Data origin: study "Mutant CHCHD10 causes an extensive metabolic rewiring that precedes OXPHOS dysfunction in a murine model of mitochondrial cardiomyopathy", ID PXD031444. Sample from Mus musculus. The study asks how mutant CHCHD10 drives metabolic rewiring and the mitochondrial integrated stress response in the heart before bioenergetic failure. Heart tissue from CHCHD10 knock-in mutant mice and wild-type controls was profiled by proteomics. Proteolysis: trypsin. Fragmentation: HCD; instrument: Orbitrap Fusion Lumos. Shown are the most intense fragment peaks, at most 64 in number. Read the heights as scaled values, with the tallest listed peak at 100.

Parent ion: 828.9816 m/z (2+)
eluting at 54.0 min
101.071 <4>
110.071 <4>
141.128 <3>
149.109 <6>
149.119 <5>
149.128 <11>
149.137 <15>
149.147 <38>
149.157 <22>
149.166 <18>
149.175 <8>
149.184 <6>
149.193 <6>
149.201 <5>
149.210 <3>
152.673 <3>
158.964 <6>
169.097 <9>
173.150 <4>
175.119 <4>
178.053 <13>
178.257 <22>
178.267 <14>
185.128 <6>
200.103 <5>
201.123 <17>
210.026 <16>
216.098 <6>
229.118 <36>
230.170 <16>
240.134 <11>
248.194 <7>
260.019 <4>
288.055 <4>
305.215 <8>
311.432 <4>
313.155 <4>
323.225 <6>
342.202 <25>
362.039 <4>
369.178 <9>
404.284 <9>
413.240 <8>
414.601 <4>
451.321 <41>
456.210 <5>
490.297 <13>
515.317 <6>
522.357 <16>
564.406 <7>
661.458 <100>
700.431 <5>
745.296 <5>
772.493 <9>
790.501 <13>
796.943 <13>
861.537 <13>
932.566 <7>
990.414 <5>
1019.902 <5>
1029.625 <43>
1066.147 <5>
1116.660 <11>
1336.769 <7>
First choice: DILAQSPAAEPLK[+304.2071]
Probability correct: 99%
Modified residues: a TMTpro tag on K13
Formula: C68[13C]7H126N16[15N]2O23
Calculated mass: 1655.9419 Da
Precursor mass error: +4.1 ppm
Share of listed intensity explained: 51%
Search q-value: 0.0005
Organism: Mus musculus
Order not shown by the fragments: D1-I2
Labelled peaks:
101.071 <4> <immonium Q>
110.071 <4> <unknown>
141.128 <3> <unknown>
149.109 <6> <unknown>
149.119 <5> <unknown>
149.128 <11> <unknown>
149.137 <15> <unknown>
149.147 <38> <unknown>
149.157 <22> <unknown>
149.166 <18> <unknown>
149.175 <8> <unknown>
149.184 <6> <unknown>
149.193 <6> <unknown>
149.201 <5> <unknown>
149.210 <3> <unknown>
152.673 <3> <unknown>
158.964 <6> <unknown>
169.097 <9> <int(PA)>
173.150 <4> <unknown>
175.119 <4> <unknown>
178.053 <13> <unknown>
178.257 <22> <unknown>
178.267 <14> <unknown>
185.128 <6> <int(LA)>
200.103 <5> <int(AQ)>
201.123 <17> <a2>
210.026 <16> <unknown>
216.098 <6> <int(QS)>
229.118 <36> <b2>
230.170 <16> <unknown>
240.134 <11> <int(PAA)>
248.194 <7> <unknown>
260.019 <4> <unknown>
288.055 <4> <unknown>
305.215 <8> <cleaved tag>
311.432 <4> <unknown>
313.155 <4> <unknown>
323.225 <6> <unknown>
342.202 <25> <b3>
362.039 <4> <unknown>
369.178 <9> <int(PAAE)>
404.284 <9> <unknown>
413.240 <8> <b4>
414.601 <4> <unknown>
451.321 <41> <y1>
456.210 <5> <unknown>
490.297 <13> <unknown>
515.317 <6> <y7^2+>
522.357 <16> <unknown>
564.406 <7> <y2>
661.458 <100> <y3>
700.431 <5> <unknown>
745.296 <5> <unknown>
772.493 <9> <y4-18>
790.501 <13> <y4>
796.943 <13> <unknown>
861.537 <13> <y5>
932.566 <7> <y6>
990.414 <5> <unknown>
1019.902 <5> <unknown>
1029.625 <43> <y7>
1066.147 <5> <unknown>
1116.660 <11> <y8>
1336.769 <7> <unknown>